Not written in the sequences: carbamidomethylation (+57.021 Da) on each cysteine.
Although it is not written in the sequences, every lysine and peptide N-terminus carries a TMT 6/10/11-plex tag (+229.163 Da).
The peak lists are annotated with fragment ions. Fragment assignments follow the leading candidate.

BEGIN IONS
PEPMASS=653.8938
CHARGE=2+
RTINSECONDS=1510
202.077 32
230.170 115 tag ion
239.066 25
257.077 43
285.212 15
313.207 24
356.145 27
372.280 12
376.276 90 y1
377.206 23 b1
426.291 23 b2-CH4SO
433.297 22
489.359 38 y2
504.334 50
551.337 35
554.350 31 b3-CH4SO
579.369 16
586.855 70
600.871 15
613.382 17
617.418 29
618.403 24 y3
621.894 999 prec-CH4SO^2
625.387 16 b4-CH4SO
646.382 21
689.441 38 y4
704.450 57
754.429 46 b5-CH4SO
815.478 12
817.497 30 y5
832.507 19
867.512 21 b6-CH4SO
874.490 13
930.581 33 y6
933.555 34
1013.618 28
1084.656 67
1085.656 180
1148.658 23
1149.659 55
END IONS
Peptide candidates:
- M[Oxidation]IQAEIK [tentative, 45%]
- M[Oxidation]LQAEIK [tentative, 45%]
Precursor neutral mass: 1305.773 Da

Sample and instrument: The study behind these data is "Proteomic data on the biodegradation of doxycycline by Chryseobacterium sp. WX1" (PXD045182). The sample was prepared from Chryseobacterium sp. P567. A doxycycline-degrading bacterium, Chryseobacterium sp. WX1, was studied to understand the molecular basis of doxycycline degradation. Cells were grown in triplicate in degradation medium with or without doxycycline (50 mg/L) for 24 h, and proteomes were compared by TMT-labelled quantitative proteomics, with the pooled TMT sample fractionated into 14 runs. Sample conditions: strain: WX1; material: cells; time: 24 h; medium: doxycycline degradation medium. The sample was digested using trypsin. MS instrument: Orbitrap Exploris 480 | fragmentation: HCD.